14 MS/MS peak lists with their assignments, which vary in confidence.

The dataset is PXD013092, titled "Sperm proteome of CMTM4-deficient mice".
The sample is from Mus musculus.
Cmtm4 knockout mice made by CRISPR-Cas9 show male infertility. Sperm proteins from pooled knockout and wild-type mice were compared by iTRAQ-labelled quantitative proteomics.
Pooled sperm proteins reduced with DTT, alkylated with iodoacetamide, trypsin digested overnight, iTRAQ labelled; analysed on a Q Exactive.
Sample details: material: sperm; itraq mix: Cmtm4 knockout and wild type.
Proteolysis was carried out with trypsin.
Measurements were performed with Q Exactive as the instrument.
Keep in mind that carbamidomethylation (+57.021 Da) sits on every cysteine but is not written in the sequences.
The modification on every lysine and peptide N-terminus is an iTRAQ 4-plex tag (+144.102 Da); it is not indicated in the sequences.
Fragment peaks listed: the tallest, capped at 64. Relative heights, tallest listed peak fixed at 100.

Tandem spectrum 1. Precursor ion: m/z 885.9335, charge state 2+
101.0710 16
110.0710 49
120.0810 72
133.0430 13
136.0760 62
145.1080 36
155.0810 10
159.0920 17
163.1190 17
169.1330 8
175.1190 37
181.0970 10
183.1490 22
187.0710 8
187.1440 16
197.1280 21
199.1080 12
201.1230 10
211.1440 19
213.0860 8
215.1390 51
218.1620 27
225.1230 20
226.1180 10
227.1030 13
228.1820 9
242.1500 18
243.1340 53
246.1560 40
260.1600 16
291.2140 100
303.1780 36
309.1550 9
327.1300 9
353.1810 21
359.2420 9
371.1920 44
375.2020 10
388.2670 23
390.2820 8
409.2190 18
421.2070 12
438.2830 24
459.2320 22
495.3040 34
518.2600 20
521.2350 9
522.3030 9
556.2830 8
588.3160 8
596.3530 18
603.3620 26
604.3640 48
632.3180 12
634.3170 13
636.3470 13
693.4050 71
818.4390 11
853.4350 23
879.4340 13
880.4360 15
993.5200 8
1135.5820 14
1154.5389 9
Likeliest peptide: unidentified
Neutral mass: 1769.852 Da

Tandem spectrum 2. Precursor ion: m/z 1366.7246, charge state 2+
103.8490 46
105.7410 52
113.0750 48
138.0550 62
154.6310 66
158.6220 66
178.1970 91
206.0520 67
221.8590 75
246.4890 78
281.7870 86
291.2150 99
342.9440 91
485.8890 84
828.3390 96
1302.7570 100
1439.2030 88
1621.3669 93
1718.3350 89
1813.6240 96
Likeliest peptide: no peptide assigned
Neutral mass: 2731.435 Da

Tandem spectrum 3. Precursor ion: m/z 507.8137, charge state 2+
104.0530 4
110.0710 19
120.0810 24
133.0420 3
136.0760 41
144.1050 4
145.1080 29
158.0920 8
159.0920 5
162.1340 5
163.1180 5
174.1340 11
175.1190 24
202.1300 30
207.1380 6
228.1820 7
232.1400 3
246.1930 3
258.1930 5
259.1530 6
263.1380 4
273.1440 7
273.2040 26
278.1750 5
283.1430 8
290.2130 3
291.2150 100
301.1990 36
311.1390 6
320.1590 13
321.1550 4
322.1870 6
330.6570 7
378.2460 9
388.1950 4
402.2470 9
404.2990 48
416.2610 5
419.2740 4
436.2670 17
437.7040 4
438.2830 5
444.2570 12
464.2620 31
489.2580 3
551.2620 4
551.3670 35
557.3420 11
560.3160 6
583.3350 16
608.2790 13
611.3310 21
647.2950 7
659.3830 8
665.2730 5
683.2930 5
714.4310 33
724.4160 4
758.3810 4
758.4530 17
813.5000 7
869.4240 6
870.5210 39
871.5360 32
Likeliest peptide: GVPAPASK
Confidence in the match: speculative
Neutral mass: 1013.613 Da
Fragment matches:
mz,ion
291.2150,y1
301.1990,b2
714.4310,y6
202.1300,b1
145.1080,intact tag
273.2040,a2
174.1340,a1
378.2460,y2
813.5000,y7
724.4160,b7

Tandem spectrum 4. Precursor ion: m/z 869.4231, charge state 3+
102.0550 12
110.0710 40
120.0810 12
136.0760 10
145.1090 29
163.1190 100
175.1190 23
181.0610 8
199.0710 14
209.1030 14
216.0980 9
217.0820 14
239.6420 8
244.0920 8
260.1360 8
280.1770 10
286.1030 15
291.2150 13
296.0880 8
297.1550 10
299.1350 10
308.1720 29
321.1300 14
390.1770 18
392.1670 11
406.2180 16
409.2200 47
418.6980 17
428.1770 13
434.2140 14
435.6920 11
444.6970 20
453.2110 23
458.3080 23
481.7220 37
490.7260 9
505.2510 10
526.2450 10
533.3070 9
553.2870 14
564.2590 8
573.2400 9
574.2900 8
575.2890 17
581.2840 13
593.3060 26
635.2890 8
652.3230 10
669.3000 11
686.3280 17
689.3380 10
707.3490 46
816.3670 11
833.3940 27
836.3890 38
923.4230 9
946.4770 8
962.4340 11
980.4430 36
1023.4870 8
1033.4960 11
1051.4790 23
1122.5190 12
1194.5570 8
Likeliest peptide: no confident match
Neutral mass: 2605.247 Da

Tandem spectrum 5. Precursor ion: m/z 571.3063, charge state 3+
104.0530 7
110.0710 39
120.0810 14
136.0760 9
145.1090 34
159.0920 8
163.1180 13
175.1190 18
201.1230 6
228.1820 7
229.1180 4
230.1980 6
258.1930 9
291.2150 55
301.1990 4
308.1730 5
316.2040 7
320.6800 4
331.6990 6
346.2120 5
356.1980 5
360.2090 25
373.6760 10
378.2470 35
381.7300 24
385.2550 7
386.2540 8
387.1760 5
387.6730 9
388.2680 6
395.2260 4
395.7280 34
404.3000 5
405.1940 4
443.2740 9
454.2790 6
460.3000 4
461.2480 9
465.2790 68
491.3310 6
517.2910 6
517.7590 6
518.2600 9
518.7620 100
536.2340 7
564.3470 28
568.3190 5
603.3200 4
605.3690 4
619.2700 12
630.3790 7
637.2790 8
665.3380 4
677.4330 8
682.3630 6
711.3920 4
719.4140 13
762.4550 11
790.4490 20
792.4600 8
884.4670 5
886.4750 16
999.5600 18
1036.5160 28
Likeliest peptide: no reliable match
Neutral mass: 1710.897 Da

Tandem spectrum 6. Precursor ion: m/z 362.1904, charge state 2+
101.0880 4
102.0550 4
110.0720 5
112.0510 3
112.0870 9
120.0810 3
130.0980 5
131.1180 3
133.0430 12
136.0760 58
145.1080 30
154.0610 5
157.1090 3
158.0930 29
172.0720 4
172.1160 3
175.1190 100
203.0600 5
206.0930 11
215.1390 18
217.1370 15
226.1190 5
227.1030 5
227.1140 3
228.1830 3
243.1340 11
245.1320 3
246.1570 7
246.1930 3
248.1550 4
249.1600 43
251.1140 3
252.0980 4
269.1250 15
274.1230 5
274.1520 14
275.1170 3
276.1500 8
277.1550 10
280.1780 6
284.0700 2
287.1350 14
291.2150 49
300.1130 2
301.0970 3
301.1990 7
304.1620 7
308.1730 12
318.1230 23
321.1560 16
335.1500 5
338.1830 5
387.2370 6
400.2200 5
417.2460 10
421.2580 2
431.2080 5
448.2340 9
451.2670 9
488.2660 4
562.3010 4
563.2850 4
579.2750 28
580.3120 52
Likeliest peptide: no confident match
Neutral mass: 722.366 Da

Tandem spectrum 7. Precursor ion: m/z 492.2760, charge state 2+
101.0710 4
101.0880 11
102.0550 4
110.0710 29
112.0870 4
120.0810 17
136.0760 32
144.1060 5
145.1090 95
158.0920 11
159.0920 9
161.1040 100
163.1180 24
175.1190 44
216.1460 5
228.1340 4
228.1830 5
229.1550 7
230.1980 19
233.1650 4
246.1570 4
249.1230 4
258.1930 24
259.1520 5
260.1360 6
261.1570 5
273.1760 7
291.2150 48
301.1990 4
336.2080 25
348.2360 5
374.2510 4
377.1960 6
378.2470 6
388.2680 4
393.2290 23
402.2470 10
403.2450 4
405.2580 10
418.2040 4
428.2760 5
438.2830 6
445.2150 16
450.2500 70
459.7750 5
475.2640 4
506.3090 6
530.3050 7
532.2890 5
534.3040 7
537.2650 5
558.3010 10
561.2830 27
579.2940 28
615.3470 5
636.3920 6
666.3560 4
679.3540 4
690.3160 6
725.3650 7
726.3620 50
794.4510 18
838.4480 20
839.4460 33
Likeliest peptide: none found
Neutral mass: 982.537 Da

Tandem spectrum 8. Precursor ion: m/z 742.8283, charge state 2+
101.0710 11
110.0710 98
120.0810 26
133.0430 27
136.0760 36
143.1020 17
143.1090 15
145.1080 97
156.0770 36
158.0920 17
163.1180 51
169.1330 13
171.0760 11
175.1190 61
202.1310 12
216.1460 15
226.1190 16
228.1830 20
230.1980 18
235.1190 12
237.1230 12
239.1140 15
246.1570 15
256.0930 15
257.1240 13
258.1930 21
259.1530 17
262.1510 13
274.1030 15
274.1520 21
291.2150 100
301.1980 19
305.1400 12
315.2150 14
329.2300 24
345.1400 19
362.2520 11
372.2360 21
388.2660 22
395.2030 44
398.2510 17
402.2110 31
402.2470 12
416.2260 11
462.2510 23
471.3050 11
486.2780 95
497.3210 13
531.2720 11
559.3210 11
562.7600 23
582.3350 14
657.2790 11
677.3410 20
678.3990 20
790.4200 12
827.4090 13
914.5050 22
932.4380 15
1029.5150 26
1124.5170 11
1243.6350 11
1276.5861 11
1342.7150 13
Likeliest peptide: unidentified
Neutral mass: 1483.642 Da

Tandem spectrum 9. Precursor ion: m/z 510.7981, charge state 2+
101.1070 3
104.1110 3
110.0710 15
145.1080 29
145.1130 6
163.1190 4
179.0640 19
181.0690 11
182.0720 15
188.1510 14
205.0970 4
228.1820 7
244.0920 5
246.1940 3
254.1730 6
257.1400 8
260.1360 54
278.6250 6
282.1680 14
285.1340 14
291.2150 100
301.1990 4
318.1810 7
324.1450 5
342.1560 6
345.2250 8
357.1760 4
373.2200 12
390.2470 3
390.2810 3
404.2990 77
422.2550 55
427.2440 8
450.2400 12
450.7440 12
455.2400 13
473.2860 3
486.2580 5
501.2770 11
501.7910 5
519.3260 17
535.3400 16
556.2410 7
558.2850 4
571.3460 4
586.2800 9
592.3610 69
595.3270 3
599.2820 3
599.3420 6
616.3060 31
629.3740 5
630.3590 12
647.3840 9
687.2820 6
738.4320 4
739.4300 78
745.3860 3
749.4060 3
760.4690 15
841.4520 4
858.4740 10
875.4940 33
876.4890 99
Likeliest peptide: no reliable match
Neutral mass: 1019.582 Da

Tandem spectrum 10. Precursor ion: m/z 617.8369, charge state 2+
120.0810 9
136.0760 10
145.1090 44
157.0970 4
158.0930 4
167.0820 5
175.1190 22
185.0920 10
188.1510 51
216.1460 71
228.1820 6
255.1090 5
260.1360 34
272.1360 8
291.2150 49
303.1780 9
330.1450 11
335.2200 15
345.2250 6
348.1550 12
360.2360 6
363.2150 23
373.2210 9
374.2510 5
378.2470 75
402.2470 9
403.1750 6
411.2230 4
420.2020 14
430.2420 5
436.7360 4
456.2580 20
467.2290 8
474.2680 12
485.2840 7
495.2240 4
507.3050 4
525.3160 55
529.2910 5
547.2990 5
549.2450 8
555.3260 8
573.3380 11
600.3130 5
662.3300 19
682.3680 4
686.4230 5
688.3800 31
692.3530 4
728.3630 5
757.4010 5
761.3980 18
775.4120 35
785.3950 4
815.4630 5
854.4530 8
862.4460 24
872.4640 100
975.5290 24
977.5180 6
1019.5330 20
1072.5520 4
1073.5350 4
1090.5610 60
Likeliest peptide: DLTVLEMNR
Confidence in the match: good
Chemical formula: C49[13C]3H91N14[15N]O17S; Monoisotopic mass: 1233.6509 Da; Share of listed intensity explained: 28%; Organism: Mus musculus; Neutral mass: 1233.659 Da
Fragment matches:
mz,ion
145.1090,intact tag
260.1360,b1
975.5290,y8
862.4460,y7
175.1190,y1
456.2580,b3-18
662.3300,y5
761.3980,y6
420.2020,y3
474.2680,b3
573.3380,b4
373.2210,b2
549.2450,y4
272.1360,y2-17
555.3260,b4-18
403.1750,y3-17
345.2250,a2
686.4230,b5
815.4630,b6
158.0930,y1-17

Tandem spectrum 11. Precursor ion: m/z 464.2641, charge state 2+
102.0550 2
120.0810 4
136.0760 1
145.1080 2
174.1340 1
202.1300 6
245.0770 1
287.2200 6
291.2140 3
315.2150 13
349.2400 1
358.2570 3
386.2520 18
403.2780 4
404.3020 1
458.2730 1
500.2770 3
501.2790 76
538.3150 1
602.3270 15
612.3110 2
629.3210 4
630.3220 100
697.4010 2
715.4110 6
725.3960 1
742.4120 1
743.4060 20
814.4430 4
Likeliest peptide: not identified
Neutral mass: 926.514 Da

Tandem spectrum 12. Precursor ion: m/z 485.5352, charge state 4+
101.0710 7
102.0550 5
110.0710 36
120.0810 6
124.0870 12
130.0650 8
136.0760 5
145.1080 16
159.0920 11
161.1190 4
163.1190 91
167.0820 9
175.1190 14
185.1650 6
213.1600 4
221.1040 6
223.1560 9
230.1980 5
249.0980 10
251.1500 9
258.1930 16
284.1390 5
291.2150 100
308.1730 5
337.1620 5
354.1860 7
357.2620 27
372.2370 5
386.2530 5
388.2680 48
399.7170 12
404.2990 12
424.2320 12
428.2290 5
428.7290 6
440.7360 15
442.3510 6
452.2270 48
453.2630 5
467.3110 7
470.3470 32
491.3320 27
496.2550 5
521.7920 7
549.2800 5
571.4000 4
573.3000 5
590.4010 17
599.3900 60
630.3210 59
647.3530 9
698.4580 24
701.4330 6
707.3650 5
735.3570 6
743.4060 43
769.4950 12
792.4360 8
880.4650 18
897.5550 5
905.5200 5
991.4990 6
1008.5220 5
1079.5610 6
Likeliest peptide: unassigned
Neutral mass: 1938.112 Da

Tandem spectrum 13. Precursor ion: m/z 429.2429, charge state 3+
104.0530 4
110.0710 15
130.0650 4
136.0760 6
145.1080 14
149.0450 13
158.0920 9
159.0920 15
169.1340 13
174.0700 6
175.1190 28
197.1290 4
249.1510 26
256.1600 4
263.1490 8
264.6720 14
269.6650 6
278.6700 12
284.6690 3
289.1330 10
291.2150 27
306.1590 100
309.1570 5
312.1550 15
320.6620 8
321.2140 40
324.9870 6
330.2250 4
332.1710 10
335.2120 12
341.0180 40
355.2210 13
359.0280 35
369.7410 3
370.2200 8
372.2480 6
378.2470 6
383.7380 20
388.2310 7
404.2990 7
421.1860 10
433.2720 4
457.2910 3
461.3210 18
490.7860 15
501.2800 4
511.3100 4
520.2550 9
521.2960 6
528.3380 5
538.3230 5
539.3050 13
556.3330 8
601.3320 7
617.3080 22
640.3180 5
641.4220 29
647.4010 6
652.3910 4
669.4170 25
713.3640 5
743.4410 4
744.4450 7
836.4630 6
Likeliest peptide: unassigned
Neutral mass: 1284.707 Da

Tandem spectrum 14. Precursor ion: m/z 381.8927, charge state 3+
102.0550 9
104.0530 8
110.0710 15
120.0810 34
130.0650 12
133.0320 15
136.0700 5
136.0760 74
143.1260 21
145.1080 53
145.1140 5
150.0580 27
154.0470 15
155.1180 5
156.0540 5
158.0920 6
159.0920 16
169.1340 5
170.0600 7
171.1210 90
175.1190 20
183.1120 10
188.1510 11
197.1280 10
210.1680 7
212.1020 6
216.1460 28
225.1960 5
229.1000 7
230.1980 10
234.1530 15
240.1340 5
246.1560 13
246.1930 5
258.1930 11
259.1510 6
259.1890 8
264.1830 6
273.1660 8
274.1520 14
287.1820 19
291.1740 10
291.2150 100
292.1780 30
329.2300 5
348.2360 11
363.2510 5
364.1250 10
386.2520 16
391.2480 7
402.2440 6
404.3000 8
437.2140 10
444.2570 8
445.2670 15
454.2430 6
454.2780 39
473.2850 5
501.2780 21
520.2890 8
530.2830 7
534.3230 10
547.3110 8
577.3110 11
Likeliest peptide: FVEGLYK
Confidence in the match: fair
Neutral mass: 1142.656 Da
Fragment matches:
mz,ion
291.2150,y1
136.0760,imm Y
145.1080,intact tag
454.2780,y2
120.0810,imm F
292.1780,b1
577.3110,b4
102.0550,imm E
520.2890,b3
391.2480,b2
264.1830,a1
363.2510,a2